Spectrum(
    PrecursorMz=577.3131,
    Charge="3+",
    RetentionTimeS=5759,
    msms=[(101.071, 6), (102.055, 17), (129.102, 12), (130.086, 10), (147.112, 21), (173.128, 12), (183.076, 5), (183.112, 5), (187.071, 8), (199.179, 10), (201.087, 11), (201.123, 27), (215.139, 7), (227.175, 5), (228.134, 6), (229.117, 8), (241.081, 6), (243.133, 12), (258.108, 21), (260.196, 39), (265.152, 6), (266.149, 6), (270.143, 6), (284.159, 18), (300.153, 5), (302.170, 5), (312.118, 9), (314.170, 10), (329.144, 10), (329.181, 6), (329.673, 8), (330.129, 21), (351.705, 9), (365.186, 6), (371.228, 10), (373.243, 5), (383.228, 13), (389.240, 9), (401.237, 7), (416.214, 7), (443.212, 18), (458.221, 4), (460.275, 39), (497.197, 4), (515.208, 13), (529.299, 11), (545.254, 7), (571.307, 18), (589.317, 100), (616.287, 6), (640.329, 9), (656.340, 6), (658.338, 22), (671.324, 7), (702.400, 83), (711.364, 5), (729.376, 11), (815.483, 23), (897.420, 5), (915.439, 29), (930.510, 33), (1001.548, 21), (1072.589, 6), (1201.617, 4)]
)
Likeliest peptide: ISTVQEAADLIEAEIK, high, 99%
Protein's organism: Marchantia polymorpha
Order not shown by the fragments: I1-S2
Peaks accounted for:
- imm Q, 101.07
- imm E, 102.06
- y1-18, 129.10
- y1-17, 130.09
- y1, 147.11
- a2, 173.13
- internal-EA-18, 183.08
- b2-18, 183.11
- internal-AD, 187.07
- internal-LI-28, 199.18
- internal-EA, 201.09
- b2, 201.12
- internal-IE-28, 215.14
- internal-LI, 227.18
- internal-VQ, 228.13
- internal-DL, 229.12
- internal-IE, 243.13
- internal-QE, 258.11
- y2, 260.20
- b3-18, 284.16
- internal-ADL, 300.15
- b3, 302.17
- internal-EAE-18, 312.12
- internal-IEA, 314.17
- internal-QEA, 329.14
- internal-TVQ, 329.18
- internal-EAE, 330.13
- y6(2+), 351.71
- y3-18, 371.23
- a4, 373.24
- b4-18, 383.23
- y3, 389.24
- b4, 401.24
- internal-STVQ, 416.21
- internal-IEAE, 443.21
- internal-TVQE, 458.22
- y4, 460.28
- b5, 529.30
- precursor-18(3+), 571.31
- y5, 589.32
- b6-18, 640.33
- y12-18(2+), 656.34
- b6, 658.34
- y6, 702.40
- b7-18, 711.36
- b7, 729.38
- y7, 815.48
- b9-18, 897.42
- b9, 915.44
- y8, 930.51
- y9, 1001.55
- y10, 1072.59
- y11, 1201.62

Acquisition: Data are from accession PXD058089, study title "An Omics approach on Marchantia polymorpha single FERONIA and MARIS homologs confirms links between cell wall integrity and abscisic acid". The biological source of the sample is Marchantia polymorpha. Sample conditions: run type: fraction series; material: thallus with rhizoids; pooled conditions: Tak-1, Tak-2, Mpfer-1, Mpmri-1; extract: strong cation exchange fractionation; fraction: SCX fraction 5. Proteolysis: trypsin. Instrument used: Q Exactive Plus. Fragmentation used: HCD.